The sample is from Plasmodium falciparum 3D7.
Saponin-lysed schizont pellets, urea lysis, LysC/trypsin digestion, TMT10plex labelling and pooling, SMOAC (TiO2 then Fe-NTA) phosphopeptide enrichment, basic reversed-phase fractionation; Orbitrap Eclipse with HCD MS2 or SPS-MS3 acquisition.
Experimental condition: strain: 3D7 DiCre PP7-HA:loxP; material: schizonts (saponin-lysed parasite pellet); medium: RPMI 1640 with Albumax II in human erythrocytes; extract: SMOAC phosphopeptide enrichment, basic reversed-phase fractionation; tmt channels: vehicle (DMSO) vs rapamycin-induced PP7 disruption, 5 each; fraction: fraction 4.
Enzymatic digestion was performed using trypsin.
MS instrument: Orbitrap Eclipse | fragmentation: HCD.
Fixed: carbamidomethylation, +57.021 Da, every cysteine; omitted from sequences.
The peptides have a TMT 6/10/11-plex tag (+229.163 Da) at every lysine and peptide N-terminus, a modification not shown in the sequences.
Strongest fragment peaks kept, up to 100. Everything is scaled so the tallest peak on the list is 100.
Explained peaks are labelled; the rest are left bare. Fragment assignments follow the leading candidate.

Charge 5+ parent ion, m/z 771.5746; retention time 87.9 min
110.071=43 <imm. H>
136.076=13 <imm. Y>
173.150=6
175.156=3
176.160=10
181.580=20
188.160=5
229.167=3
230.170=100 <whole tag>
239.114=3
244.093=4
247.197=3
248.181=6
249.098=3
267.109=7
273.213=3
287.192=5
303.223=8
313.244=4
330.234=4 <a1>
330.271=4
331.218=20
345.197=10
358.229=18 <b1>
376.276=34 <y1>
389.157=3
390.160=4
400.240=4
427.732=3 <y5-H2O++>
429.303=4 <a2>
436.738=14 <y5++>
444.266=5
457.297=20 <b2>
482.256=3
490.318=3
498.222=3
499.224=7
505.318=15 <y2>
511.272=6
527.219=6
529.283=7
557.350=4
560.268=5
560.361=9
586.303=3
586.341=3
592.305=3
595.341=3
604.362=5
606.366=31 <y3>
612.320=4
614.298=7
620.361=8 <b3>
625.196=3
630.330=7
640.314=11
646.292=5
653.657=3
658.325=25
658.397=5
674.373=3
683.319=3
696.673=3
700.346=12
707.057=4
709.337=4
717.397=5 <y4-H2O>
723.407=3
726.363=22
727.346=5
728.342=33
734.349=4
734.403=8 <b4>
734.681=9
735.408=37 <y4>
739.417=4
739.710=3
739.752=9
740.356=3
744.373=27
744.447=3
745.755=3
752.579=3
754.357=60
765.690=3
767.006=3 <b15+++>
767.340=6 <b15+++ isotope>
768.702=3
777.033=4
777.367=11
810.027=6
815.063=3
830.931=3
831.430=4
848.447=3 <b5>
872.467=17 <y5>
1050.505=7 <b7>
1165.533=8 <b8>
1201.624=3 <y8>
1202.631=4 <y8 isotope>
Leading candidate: QVYNNSDDHKNS[+79.9663]NEDQILSEIHETEK
How sure: 80%
Not ruled out: QVYNNSDDHKNSNEDQILS[+79.9663]EIHETEK (prob. 15%)
Protein: SWIB/MDM2 domain-containing protein (PF3D7_0611400, C6KSV9)